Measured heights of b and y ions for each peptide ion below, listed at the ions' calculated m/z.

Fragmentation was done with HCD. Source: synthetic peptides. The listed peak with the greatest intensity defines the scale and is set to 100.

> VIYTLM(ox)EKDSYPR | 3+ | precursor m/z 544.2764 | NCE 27
213.160 12 b2
272.172 2 y2
521.237 3 y8(2+)
522.267 5 y4
577.779 8 y9(2+)
628.303 14 y10(2+)
637.294 2 y5
709.835 100 y11(2+)
765.389 2 y6
766.377 11 y12(2+)
894.432 2 y7
1041.467 1 y8

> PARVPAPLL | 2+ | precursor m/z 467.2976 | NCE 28
132.102 10 y1
169.097 3 b2
245.186 3 y2
261.163 2 b5(2+)
296.682 13 b6(2+)
325.198 2 b3
342.239 21 y3
345.208 85 b7(2+)
401.750 15 b8(2+)
424.267 5 b4
510.329 1 y5
521.319 4 b5
592.357 100 b6
765.498 2 y7
802.493 21 b8
836.535 4 y8

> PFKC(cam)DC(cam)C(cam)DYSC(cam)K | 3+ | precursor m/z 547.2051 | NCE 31
147.113 33 y1
245.128 16 b2
267.131 3 b4(2+)
307.143 46 y2
324.644 27 b5(2+)
373.223 6 b3
394.175 64 y3
404.659 12 b6(2+)
416.652 5 y6(2+)
484.675 6 b7(2+)
496.667 16 y7(2+)
533.254 9 b4
542.188 51 b8(2+)
557.239 74 y4
623.720 9 b9(2+)
634.196 6 y9(2+)
648.281 19 b5
667.236 5 b10(2+)
672.266 60 y5
698.243 68 y10(2+)
771.778 100 y11(2+)
808.312 8 b6
832.296 40 y6
968.342 3 b7
992.327 21 y7
1083.369 5 b8
1107.354 14 y8
1246.433 2 b9
1267.385 33 y9

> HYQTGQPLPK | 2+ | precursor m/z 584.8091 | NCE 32
147.113 8 y1
244.166 100 y2
294.132 2 b5(2+)
301.130 42 b2
357.250 2 y3
358.162 9 b6(2+)
406.688 7 b7(2+)
429.188 9 b3
454.302 18 y4
530.236 4 b4
587.257 6 b5
639.382 5 y6
715.316 53 b6
740.430 12 y7
812.369 4 b7
868.489 20 y8
925.453 27 b8
1031.552 20 y9

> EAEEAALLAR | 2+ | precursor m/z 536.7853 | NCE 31
175.119 24 y1
201.087 30 b2
246.156 35 y2
307.703 2 y6(2+)
330.130 21 b3
359.240 57 y3
436.745 1 y8(2+)
459.172 4 b4
472.324 65 y4
530.209 3 b5
543.361 100 y5
601.246 3 b6
614.398 94 y6
743.441 57 y7
872.484 39 y8
943.521 5 y9

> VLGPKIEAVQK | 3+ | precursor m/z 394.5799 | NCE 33
147.113 73 y1
213.160 33 b2
223.142 1 y4(2+)
270.181 5 b3
275.171 49 y2
374.240 21 y3
408.253 20 y7(2+)
445.277 38 y4
456.779 47 y8(2+)
485.290 100 y9(2+)
495.329 5 b5
541.832 40 y10(2+)
574.320 64 y5
608.413 3 b6
687.404 91 y6
737.456 3 b7
808.493 30 b8
815.499 43 y7
912.551 4 y8
969.573 4 y9

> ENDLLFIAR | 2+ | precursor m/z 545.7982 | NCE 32
175.119 23 y1
244.093 5 b2
246.156 18 y2
359.120 14 b3
359.240 22 y3
506.309 100 y4
619.393 93 y5
732.477 25 y6
847.504 40 y7
961.547 4 y8

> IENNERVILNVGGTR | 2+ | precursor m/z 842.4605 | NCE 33
175.119 25 y1
243.134 13 b2
333.188 5 y3
357.177 5 b3
390.210 14 y4
471.220 4 b4
489.278 10 y5
542.833 43 y10(2+)
598.325 4 b10(2+)
603.321 17 y6
607.354 4 y11(2+)
664.376 8 y12(2+)
716.405 26 y7
721.397 100 y13(2+)
756.363 10 b6
785.918 7 y14(2+)
829.489 35 y8
855.432 5 b7
928.557 26 y9
968.516 11 b8
1081.600 12 b9
1195.643 15 b10
1294.711 14 b11
1351.733 8 b12
1408.754 6 b13
1509.802 8 b14

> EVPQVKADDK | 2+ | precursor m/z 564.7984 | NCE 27
147.113 2 y1
229.118 7 b2
262.140 11 y2
448.204 2 y4
450.743 100 y8(2+)
500.277 3 y9(2+)
576.299 3 y5
675.367 3 y6
803.426 1 y7
867.457 3 b8
900.479 20 y8

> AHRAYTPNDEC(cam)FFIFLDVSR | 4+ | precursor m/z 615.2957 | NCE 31
175.119 10 y1
209.103 4 b2
262.151 5 y2
361.219 29 y3
365.204 2 b3
368.703 4 y6(2+)
436.242 2 b4
456.228 1 b8(2+)
476.246 54 y4
513.741 22 b9(2+)
572.313 2 y9(2+)
578.263 29 b10(2+)
589.330 49 y5
599.305 12 b5
658.278 55 b11(2+)
700.353 16 b6
731.812 49 b12(2+)
736.399 100 y6
805.346 37 b13(2+)
849.483 39 y7
861.888 10 b14(2+)
935.422 2 b15(2+)
996.551 10 y8
1026.475 4 b9
1155.518 6 b10

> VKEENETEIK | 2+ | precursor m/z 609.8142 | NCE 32
147.113 21 y1
228.171 22 b2
260.197 28 y2
357.213 11 b3
389.239 5 y3
486.256 3 b4
490.287 11 y4
560.280 79 y9(2+)
600.299 1 b5
619.330 4 y5
729.341 3 b6
733.373 14 y6
830.389 2 b7
862.415 24 y7
959.432 12 b8
991.458 100 y8
1072.516 4 b9
1119.553 5 y9

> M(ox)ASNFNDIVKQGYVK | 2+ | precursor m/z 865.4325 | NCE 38
147.113 47 y1
219.080 100 b2
246.181 24 y2
306.112 15 b3
466.266 35 y4
567.223 13 b5
594.325 25 y5
655.859 8 y11(2+)
722.420 47 y6
796.293 6 b7
821.488 36 y7
934.572 18 y8
1049.599 16 y9
1163.642 21 y10
1310.710 9 y11

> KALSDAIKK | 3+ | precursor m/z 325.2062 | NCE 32
147.113 40 y1
194.650 5 y3(2+)
230.168 9 y4(2+)
275.208 100 y2
287.682 5 y5(2+)
313.223 19 b3
388.292 28 y3
459.329 26 y4
515.282 16 b5
574.356 14 y5
661.388 58 y6
774.472 9 y7

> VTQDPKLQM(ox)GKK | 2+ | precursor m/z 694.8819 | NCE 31
147.113 11 y1
201.123 15 b2
329.182 7 b3
332.229 7 y3
444.209 56 b4
473.281 44 y8(2+)
479.265 7 y4
594.824 26 y10(2+)
645.348 44 y11(2+)
720.407 11 y6
782.441 7 b7
910.499 7 b8
945.555 100 y8
1060.582 19 y9
1114.556 7 b10
1188.641 7 y10